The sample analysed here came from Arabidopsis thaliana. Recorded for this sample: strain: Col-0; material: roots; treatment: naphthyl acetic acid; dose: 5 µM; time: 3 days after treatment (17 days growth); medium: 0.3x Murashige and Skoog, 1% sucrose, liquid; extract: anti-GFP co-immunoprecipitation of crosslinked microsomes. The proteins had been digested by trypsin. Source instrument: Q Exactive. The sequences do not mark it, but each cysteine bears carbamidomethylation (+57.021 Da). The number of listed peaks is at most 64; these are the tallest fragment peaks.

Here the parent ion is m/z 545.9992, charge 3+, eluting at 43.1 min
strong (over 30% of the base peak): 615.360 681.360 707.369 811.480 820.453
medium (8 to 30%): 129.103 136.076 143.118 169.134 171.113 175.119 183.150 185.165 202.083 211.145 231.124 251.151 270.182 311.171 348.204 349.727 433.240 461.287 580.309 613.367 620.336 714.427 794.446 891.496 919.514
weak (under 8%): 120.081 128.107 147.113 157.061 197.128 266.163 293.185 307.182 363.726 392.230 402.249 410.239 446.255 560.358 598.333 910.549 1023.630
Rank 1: KHPLHLVPVNVINR 99%
Molecular formula: C75H126N24O17
Calculated mass: 1634.9733 Da
Matched intensity: 39%
Bond coverage: 8 of 13
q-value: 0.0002
What each peak is:
- 175.119: y1
- 266.163: b2
- 307.182: b5^2
- 311.171: int(PVN)
- 348.204: int(HPL)
- 363.726: b6^2
- 402.249: y3
- 410.239: int(VPVN)
- 461.287: int(PLHL)
- 560.358: int(PLHLV)
- 598.333: y5-NH3
- 613.367: b5
- 615.360: y5
- 714.427: y6
- 794.446: y7-NH3
- 811.480: y7
- 910.549: y8
- 1023.630: y9